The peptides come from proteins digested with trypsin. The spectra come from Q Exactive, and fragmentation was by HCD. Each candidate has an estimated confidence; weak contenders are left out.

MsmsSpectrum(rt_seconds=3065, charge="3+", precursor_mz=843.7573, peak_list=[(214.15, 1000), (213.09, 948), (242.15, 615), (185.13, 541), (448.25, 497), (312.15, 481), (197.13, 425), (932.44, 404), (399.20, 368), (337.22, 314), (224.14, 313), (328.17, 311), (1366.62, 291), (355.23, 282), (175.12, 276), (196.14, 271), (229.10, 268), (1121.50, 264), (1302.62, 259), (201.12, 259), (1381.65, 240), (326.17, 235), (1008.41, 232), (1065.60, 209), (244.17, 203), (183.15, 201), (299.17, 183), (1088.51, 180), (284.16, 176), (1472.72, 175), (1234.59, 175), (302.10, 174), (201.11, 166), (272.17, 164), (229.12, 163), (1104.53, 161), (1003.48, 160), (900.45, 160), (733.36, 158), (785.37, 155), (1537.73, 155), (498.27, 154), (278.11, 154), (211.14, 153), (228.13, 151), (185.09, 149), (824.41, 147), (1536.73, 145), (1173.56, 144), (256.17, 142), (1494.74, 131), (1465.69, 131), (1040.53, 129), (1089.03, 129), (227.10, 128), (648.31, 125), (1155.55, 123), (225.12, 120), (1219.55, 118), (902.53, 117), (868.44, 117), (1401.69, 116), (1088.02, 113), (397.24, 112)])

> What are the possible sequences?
{"QILPDVPMVAVFDTAFHQTM[Oxidation]PR": 0.99}

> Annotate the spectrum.
175.12 -> y1, 214.15 -> a2, 224.14 -> b2-H2O, 225.12 -> b2-NH3, 242.15 -> b2, 272.17 -> y2, 312.15 -> PDV internal, 326.17 -> LPD internal, 328.17 -> VPM internal, 337.22 -> b3-H2O, 355.23 -> b3, 399.20 -> PMVA internal, 498.27 -> PMVAV internal, 648.31 -> y5, 785.37 -> y6, 868.44 -> y7-CH4SO, 932.44 -> y7, 1003.48 -> y8, 1040.53 -> y9-CH4SO, 1088.02 -> y19 2+, 1104.53 -> y9, 1155.55 -> y10-CH4SO, 1219.55 -> y10, 1302.62 -> y11-CH4SO, 1366.62 -> y11, 1401.69 -> y12-CH4SO, 1465.69 -> y12, 1472.72 -> y13-CH4SO, 1536.73 -> y13, 1537.73 -> y13 iso1